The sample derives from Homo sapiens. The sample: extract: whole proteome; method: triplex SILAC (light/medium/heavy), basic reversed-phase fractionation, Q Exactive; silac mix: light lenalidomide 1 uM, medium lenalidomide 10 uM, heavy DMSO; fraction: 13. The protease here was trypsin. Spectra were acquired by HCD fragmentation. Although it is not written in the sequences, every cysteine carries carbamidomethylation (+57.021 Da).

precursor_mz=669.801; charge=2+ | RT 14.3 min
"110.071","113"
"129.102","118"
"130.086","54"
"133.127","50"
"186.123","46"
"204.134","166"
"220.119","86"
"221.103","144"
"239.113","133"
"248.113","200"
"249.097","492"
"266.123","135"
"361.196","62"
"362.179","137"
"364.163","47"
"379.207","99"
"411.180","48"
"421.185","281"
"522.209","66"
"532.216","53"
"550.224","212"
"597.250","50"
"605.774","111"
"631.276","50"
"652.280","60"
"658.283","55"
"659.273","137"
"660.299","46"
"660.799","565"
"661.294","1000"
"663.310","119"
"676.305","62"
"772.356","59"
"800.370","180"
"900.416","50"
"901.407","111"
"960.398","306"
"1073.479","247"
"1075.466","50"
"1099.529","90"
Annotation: 661.294 = parent-NH3++, 660.799 = parent-H2O++, 249.097 = b2-NH3, 960.398 = y8, 421.185 = y4, 1073.479 = y9, 550.224 = y5, 248.113 = b2-H2O, 800.370 = y7, 204.134 = y2, 362.179 = b3-NH3, 659.273 = b5-NH3, 266.123 = b2, 663.310 = y6, 129.102 = y1-H2O, 110.071 = imm(H), 605.774 = y10++, 379.207 = b3, 522.209 = b4-NH3, 361.196 = b3-H2O, 772.356 = b6-NH3, 658.283 = b5-H2O, 130.086 = y1-NH3, 532.216 = y5-H2O, 900.416 = b7-H2O, 411.180 = internal HIC, 364.163 = y3, 186.123 = y2-H2O
Best candidate: QHICHIEGCGK
Confidence in the match: 0.70
Not ruled out: QHICHIQ(deam)GCGK, 0.20